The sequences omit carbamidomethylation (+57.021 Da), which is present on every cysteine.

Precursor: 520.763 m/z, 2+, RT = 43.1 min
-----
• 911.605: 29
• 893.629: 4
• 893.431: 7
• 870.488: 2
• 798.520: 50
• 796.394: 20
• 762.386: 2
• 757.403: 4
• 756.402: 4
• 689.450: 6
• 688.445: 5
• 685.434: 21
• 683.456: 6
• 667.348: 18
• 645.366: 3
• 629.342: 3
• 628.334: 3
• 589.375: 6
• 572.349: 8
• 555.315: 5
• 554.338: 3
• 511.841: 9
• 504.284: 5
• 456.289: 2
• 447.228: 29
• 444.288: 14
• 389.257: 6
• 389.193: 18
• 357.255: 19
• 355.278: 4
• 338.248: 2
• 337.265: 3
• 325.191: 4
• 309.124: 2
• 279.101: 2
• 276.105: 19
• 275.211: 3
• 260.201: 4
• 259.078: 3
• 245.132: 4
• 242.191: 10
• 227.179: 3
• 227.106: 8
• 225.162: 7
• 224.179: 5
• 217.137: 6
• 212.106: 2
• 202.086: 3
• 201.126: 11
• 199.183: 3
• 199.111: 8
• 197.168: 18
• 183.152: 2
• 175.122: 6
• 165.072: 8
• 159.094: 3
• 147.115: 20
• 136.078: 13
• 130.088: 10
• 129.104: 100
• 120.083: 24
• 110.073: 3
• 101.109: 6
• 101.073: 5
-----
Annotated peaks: 175.122 [y1], 389.257 [y3], 504.284 [y4], 667.348 [y5], 796.394 [y6], 447.228 [y7++], 245.132 [b2], 217.137 [a2], 120.083 [F immonium], 136.078 [Y immonium]
Interpretation: FPEYDTLR (99%)
Chemical formula: C48H69N11O15
Calculated monoisotopic mass: 1039.4975 Da
Matched intensity: 20%
Bonds covered: 6 of 7
From protein: Serine--tRNA ligase (serS, A0A1D2L135)
Observed mass: 1039.511 Da
Further peaks fit a co-eluting peptide: KLDVGDQLVSNLKK (3+, m/z 519.65): 147.115 [y1], 242.191 [b2], 275.211 [y2], 456.289 [b4], 589.375 [y5], 628.334 [b6], 688.445 [y6], 756.402 [b7]

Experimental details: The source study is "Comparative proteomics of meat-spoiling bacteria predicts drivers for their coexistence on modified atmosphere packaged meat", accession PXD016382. Sample details: material: bacterial cells; medium: meat simulation medium; time: exponential growth phase. Digestion protease: trypsin. Instrument: Q Exactive HF-X, HCD.